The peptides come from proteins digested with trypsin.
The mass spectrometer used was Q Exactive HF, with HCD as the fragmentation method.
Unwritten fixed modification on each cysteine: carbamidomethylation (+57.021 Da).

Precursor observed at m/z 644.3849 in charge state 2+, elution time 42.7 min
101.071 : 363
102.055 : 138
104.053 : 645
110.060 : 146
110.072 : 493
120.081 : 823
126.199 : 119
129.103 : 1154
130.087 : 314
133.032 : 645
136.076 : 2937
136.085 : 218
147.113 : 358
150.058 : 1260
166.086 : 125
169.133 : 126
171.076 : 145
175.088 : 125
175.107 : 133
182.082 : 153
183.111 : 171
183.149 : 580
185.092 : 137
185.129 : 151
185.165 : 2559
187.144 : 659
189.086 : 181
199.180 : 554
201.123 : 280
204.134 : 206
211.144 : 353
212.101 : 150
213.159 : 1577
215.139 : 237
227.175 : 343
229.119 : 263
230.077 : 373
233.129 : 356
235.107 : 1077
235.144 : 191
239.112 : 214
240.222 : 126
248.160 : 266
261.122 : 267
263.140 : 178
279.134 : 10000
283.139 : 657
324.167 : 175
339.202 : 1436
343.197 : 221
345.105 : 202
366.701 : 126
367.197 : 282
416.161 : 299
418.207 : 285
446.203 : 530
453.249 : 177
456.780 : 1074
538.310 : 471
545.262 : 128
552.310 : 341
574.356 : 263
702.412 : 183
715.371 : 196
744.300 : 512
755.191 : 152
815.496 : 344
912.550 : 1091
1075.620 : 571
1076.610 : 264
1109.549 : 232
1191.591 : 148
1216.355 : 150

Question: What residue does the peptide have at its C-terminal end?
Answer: Lysine (K).

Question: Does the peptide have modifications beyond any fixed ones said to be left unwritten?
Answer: No, nothing to report.

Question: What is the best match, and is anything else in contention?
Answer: IVYPLQNVITK
Match confidence: 0.99

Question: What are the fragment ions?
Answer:
101.071 Q immonium
129.103 y1-H2O
130.087 y1-NH3
136.076 Y immonium
147.113 y1
185.165 a2
213.159 b2
248.160 y2
339.202 int(PLQ)
343.197 y6-NH3 2+
456.780 y8 2+
538.310 y9 2+
552.310 int(PLQNV)
574.356 y5
702.412 y6
815.496 y7
912.550 y8
1075.620 y9

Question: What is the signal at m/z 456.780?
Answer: Assignment for m/z 456.780: y8 2+, i.e. the last 8 residues (PLQNVITK), charge 2+.

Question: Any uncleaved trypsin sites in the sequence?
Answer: No missed sites.